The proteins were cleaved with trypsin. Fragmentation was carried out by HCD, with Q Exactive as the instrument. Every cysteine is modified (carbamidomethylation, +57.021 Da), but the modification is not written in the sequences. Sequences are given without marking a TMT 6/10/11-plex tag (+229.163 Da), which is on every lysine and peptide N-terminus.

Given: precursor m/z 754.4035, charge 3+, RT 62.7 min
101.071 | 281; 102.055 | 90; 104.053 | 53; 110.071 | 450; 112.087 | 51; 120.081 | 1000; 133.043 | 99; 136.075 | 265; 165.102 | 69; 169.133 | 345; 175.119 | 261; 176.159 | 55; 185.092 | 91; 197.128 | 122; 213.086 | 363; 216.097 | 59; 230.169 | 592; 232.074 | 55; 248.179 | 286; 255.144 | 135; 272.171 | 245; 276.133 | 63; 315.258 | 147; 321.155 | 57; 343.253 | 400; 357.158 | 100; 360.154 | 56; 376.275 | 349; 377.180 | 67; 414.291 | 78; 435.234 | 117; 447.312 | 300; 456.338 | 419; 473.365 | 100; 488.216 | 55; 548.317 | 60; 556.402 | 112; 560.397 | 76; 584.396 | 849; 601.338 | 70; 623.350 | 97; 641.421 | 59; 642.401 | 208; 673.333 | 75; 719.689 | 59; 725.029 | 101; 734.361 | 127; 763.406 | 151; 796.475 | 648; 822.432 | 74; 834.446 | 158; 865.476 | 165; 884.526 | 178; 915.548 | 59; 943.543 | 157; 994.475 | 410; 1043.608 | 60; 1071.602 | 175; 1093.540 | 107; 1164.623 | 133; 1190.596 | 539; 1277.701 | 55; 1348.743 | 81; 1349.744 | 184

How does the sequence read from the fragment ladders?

The precursor, m/z 754.4035 with charge state 3+, has neutral mass 2260.189 Da.

y series | from C-terminus | start H2O + H+ (19.018):
y1 175.119: +156.101 = R
y2 272.171: +97.052 = P
y3 435.234: +163.063 = Y
y4 548.317: +113.083 = L/I
y6 763.406: +215.089 = a gap (could be N + T, or Q + S, in either order)
y7 834.446: +71.040 = A
y8 994.475: +160.029 = C(+57.02)
y9 1093.540: +99.065 = V
y10 1190.596: +97.056 = P
What is left from the last y ion to MH+: 1070.60 = residues left unassigned

The b series goes from the N-terminus, and its starting value is a proton (1.007):
b1 343.253: +342.246 = L/I with the terminal +229.16
b2 456.338: +113.085 = L/I
b3 584.396: +128.058 = Q
b5 796.475: +212.079 = a gap (could be D + P, in either order)
b6 943.543: +147.068 = F
b7 1071.602: +128.059 = Q

The steps fix LLQ{212.079}FQPVCA{215.089}LYPR, where a mass stands for residues that they leave open. Any L could be I.

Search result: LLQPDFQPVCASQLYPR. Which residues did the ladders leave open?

Gap 212.079 -> PD (212.080)
Gap 215.089 -> SQ (215.091)
Its calculated mass is 2260.188 Da, and the precursor gives 2260.189.

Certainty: very high
Annotation:
175.119 → y1 +R
272.171 → y2 +P
435.234 → y3 +Y
548.317 → y4 +L
763.406 → y6 +SQ
834.446 → y7 +A
994.475 → y8 +C
1093.540 → y9 +V
1190.596 → y10 +P
343.253 → b1 +L
456.338 → b2 +L
584.396 → b3 +Q
796.475 → b5 +PD
943.543 → b6 +F
1071.602 → b7 +Q
255.144 → y2-NH3
315.258 → a1
556.402 → a3
915.548 → a6
1043.608 → a7
169.133 → int PV-CO
185.092 → int PD-CO
197.128 → int PV
213.086 → int PD
216.097 → int SQ
232.074 → int CA
276.133 → int FQ
357.158 → int PVC
360.154 → int PDF
488.216 → int QPDF
101.071 → imm. Q
112.087 → imm. R-NH3
120.081 → imm. F
133.043 → imm. C(cam)
136.075 → imm. Y
230.169 → tag ion